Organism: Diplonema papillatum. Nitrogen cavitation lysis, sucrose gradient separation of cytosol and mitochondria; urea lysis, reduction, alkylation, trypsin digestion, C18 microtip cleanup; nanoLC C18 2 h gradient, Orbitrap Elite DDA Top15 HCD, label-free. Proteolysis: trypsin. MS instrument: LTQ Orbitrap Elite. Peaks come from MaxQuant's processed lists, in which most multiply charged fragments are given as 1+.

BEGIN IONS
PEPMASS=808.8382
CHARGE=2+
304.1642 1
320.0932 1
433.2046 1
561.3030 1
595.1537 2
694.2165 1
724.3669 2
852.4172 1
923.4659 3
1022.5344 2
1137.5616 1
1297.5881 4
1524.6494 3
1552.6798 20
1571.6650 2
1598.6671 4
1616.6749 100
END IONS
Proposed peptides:
1) (+57.02)-M(+15.99)DC(+57.02)DVAQYKEER	30%
2) M(+15.99)D(+57.02)C(+57.02)DVAQYKEER	10%
3) none of these	60%
Same sequence; the site is what is uncertain.
Annotated peaks under the best match:
ion	m/z
precursor	1616.6749
y10	1297.5881
y7	923.4659
b4	595.1537
y8	1022.5344
y5	724.3669
b5	694.2165
y6	852.4172
b2	320.0932
y9	1137.5616
y3	433.2046
y4	561.3030
y2	304.1642